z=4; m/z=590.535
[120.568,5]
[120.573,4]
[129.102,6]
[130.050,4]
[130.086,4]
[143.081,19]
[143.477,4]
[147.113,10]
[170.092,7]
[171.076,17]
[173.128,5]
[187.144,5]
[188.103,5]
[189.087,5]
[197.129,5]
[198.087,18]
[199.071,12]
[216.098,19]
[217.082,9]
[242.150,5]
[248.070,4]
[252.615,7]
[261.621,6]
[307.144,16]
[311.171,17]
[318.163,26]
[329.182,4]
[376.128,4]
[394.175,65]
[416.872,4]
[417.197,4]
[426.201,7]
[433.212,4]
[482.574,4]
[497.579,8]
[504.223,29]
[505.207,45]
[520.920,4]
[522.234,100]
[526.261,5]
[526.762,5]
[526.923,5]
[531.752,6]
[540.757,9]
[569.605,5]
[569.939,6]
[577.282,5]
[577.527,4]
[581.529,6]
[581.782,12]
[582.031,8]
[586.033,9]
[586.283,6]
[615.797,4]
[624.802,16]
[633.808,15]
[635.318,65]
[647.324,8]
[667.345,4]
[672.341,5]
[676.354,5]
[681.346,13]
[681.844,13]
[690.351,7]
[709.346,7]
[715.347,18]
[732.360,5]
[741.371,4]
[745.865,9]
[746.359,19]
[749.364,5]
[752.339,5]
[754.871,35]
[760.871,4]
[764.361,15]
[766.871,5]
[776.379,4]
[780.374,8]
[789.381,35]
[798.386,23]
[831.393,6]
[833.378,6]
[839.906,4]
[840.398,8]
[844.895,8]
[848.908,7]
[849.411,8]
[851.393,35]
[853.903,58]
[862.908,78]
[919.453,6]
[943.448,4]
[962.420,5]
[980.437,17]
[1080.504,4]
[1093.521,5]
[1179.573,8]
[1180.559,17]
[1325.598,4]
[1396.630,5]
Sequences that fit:
  (+57.02)-GTIANDKGEHVSIESEIQSC(+57.02)K | 0.70
  something unlisted | 0.30
Peak assignments: 147.11 y1, 307.14 y2, 394.18 y3, 522.23 y4, 261.62 y4++, 635.32 y5, 318.16 y5++, 764.36 y6, 851.39 y7, 426.20 y7++, 980.44 y8, 1093.52 y9, 1180.56 y10, 715.35 y19+++, 216.10 b2, 329.18 b3, 943.45 b9, 1080.50 b10, 540.76 b10++, 1179.57 b11, 633.81 b12++, 690.35 b13++, 754.87 b14++, 798.39 b15++, 862.91 b16++, 919.45 b17++, 129.10 y1-H2O, 130.09 y1-NH3, 504.22 y4-H2O, 505.21 y4-NH3, 252.62 y4-H2O++, 833.38 y7-H2O, 417.20 y7-H2O++, 962.42 y8-H2O, 198.09 b2-H2O, 311.17 b3-H2O, 531.75 b10-H2O++, 581.78 b11-NH3++, 624.80 b12-H2O++, 681.35 b13-H2O++, 745.87 b14-H2O++, 789.38 b15-H2O++, 853.90 b16-H2O++, 188.10 a2, 586.03 precursor-H2O++++, 586.28 precursor-NH3++++, 189.09 int(ES-CO), 199.07 int(ES-H2O), 217.08 int(ES), 242.15 int(IQ), 248.07 int(SC(+57.02)), 376.13 int(QSC(+57.02)), 681.84 b13-H2O++ isotope

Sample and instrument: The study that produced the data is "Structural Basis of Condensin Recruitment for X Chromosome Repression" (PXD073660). Sample: Caenorhabditis elegans. Conditions of this sample: treatment: BS3 cross-linking; dose: 0.5 mM BS3; extract: in-gel trypsin digest of cross-linked bands. enzyme=trypsin. Instrument used: Orbitrap Ascend.